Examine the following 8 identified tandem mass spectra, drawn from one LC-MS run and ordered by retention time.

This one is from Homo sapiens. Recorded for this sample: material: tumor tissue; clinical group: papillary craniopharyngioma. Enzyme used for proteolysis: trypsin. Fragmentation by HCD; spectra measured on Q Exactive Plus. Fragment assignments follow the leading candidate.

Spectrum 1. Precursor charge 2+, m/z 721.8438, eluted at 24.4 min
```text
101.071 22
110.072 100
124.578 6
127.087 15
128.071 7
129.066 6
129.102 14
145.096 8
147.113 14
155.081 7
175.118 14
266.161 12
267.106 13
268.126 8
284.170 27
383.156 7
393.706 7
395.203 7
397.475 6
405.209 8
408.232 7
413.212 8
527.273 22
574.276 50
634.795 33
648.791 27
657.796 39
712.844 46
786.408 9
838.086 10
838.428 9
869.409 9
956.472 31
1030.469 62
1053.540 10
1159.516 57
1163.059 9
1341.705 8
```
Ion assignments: 147.113: y1, 284.170: y2, 413.212: y3, 869.409: y7, 574.276: b5, 1030.469: b9, 1159.516: b10, 648.791: b11²⁺, 129.102: y1-H2O, 266.161: y2-H2O, 395.203: y3-H2O, 634.795: y11-H2O²⁺, 712.844: precursor-H2O²⁺, 267.106: int. EH, 110.072: imm. H
Peptide: RVTGC[Carbamidomethyl]PPFDEHK (strong)
Modifications: carbamidomethylation on C5 | Precursor mass error: -2.9 ppm | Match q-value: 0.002 | Organism: Homo sapiens

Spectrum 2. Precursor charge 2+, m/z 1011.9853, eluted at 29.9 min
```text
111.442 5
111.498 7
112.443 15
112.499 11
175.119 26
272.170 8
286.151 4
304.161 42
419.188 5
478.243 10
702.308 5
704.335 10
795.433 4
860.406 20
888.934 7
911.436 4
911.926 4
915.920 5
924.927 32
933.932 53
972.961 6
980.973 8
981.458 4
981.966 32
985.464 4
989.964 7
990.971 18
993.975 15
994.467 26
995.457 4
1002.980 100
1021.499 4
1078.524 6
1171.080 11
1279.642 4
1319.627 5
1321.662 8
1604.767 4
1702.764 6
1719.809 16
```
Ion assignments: 175.119: y1, 304.161: y2, 419.188: y3, 702.308: y6, 1319.627: y11, 478.243: b4, 704.335: b6, 1321.662: b11, 1604.767: b14, 1719.809: b15, 860.406: b15²⁺, 924.927: b16²⁺, 286.151: y2-H2O, 915.920: b16-H2O²⁺, 1002.980: precursor-H2O²⁺
Peptide: TYGRPEGQYLRPGEDER (strong)
Modifications: none | Precursor mass error: +0.3 ppm | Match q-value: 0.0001 | Organism: Homo sapiens

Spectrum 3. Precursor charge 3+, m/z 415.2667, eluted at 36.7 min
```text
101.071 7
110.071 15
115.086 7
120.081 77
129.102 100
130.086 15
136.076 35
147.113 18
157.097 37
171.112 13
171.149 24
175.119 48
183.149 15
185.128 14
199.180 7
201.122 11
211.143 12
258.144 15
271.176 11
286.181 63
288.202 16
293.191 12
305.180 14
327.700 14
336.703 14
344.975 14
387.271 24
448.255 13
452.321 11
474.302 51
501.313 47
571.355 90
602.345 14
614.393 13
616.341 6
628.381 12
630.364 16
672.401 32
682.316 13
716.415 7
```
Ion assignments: 175.119: y1, 288.202: y2, 387.271: y3, 501.313: y4, 614.393: y5, 129.102: b2²⁺, 271.176: y2-NH3, 136.076: imm. Y
Peptide: KKPIYINVIR (very strong)
Modifications: none | Precursor mass error: -2.4 ppm | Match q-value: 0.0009 | Organism: Homo sapiens

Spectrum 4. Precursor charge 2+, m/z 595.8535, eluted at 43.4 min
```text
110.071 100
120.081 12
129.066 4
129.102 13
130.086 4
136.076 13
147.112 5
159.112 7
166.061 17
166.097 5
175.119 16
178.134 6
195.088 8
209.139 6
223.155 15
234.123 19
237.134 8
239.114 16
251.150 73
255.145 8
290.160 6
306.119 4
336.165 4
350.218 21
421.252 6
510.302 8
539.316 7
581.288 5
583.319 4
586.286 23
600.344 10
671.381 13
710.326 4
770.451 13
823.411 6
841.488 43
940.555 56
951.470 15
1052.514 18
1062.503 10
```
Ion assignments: 175.119: y1, 600.344: y5, 671.381: y6, 770.451: y7, 841.488: y8, 940.555: y9, 539.316: y10²⁺, 251.150: b2, 350.218: b3, 421.252: b4, 583.319: y5-NH3, 223.155: a2, 209.139: int. HV-CO, 237.134: int. HV, 110.071: imm. H
Peptide: LHVAVAPNTLR (very strong)
Modifications: none | Precursor mass error: -0.6 ppm | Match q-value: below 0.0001 | Organism: Homo sapiens
Further peaks fit a co-eluting peptide: HTQLEQMFR (2+), giving 239.114: b2, 581.288: y4, 710.326: y5, 823.411: y6, 951.470: y7, 1052.514: y8

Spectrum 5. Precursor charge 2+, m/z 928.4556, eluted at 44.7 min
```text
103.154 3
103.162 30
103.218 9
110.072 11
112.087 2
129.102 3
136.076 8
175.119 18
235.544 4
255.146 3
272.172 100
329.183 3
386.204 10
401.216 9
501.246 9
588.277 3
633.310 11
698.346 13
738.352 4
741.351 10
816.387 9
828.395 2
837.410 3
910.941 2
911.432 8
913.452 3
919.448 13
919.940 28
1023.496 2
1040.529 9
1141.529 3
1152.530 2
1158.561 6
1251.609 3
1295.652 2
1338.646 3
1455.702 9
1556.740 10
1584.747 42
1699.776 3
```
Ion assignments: 175.119: y1, 272.172: y2, 401.216: y3, 698.346: y6, 1040.529: y8, 828.395: y13²⁺, 501.246: b4, 588.277: b5, 816.387: b7, 1158.561: b9, 1455.702: b12, 1584.747: b13, 255.146: y2-NH3, 1023.496: y8-NH3, 1152.530: y9-NH3, 1251.609: y10-NH3, 1338.646: y11-NH3, 738.352: y12-NH3²⁺, 1141.529: b9-NH3, 1556.740: a13, 919.448: precursor-H2O²⁺, 919.940: precursor-NH3²⁺, 110.072: imm. H, 112.087: imm. R-NH3, 136.076: imm. Y
Peptide: SLYHSVEWRPAEEPR (very strong)
Modifications: none | Precursor mass error: -2.5 ppm | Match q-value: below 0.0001 | Organism: Homo sapiens

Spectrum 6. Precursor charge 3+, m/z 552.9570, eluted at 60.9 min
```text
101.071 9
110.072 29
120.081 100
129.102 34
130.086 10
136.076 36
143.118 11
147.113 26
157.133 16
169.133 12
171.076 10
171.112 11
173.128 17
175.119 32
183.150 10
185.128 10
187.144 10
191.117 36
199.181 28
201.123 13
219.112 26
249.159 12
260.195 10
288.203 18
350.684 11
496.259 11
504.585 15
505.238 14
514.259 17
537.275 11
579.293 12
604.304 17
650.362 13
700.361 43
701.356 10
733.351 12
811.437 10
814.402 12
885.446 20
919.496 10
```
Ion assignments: 175.119: y1, 505.238: y4, 604.304: y5, 733.351: y6, 514.259: b4, 811.437: b7, 496.259: b4-H2O, 101.071: imm. Q
Peptide: EREVPISLEVSQDR (strong)
Modifications: none | Precursor mass error: +0.8 ppm | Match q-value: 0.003 | Organism: Homo sapiens

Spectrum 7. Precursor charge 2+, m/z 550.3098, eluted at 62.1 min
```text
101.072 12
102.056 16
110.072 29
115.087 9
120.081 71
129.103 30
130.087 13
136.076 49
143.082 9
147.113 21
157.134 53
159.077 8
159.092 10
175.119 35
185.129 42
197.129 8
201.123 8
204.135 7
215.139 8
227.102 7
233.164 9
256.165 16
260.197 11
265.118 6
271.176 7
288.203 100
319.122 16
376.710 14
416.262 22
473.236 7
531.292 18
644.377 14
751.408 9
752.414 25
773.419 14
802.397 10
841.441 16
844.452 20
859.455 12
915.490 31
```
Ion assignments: 175.119: y1, 288.203: y2, 915.490: y8, 185.129: b2, 271.176: y2-NH3, 157.134: a2, 101.072: imm. Q, 102.056: imm. E
Peptide: AILGQEEALR (strong)
Modifications: none | Precursor mass error: +1.6 ppm | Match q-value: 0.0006 | Organism: Homo sapiens

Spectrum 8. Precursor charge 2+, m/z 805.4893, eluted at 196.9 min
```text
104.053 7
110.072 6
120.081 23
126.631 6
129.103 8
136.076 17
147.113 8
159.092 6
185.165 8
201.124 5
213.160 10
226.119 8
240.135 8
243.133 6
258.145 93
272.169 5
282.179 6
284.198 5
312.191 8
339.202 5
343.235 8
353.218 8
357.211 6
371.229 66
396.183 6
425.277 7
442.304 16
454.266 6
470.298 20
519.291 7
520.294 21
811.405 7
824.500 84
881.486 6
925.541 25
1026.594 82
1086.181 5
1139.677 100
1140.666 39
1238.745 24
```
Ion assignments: 272.169: y2, 824.500: y8, 925.541: y9, 1026.594: y10, 1139.677: y11, 1238.745: y12, 258.145: b3, 371.229: b4, 470.298: b5, 240.135: b3-H2O, 353.218: b4-H2O, 343.235: a4, 442.304: a5, 185.165: int. LV-CO, 201.124: int. SL, 213.160: int. LV, 282.179: int. PLA, 284.198: int. GLL, 312.191: int. TPL
Peptide: SGLLVLTTPLASLAPR picked at isotope +1 (strong)
Modifications: none